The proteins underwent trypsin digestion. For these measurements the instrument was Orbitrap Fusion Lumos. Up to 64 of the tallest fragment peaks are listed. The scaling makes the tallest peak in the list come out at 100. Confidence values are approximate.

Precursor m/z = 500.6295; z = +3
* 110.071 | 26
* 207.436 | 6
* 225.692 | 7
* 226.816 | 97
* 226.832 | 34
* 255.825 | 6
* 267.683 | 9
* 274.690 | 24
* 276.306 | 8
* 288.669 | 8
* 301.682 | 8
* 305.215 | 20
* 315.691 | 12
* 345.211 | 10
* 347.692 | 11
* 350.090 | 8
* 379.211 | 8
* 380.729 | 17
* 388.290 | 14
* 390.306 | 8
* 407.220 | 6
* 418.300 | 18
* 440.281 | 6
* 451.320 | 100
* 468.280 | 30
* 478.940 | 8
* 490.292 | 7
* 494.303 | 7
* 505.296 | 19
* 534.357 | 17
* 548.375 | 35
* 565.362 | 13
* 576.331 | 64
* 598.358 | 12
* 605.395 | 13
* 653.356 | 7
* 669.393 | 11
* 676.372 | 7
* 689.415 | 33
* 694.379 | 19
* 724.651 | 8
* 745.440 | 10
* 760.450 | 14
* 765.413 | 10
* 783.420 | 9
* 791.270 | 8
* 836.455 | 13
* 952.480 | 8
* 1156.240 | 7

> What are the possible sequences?
1) (+304.21)-AEAIAAAM(+15.99)K(+304.21), 0.99

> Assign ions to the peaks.
305.22 = tag ion, 451.32 = y1, 505.30 = b2, 534.36 = y2-CH4SO, 576.33 = b3, 598.36 = y2, 605.40 = y3-CH4SO, 669.39 = y3, 689.42 = b4, 760.45 = b5